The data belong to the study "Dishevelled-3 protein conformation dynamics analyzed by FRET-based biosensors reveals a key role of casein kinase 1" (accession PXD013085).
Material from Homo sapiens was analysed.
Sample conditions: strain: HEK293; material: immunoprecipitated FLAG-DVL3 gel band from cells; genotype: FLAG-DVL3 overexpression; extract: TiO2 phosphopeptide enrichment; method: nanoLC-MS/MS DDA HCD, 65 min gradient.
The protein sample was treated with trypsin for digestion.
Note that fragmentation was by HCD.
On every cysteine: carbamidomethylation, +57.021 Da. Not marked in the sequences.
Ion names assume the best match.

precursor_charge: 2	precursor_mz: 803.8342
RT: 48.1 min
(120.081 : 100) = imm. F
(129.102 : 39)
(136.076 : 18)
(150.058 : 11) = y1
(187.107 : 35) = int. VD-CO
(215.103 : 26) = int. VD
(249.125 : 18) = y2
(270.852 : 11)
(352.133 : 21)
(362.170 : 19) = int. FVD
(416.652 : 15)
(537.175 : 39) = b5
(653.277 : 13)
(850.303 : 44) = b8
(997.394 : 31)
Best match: M[Oxidation]AM[Oxidation]GNPSEFFVDVM (fairly confident)
Elemental formula: C69H103N15O23S3
Calculated mass: 1605.6513 Da
Precursor mass error: +1.6 ppm
Explained intensity: 66%
Bond coverage: 4 of 13
Observed mass: 1605.654 Da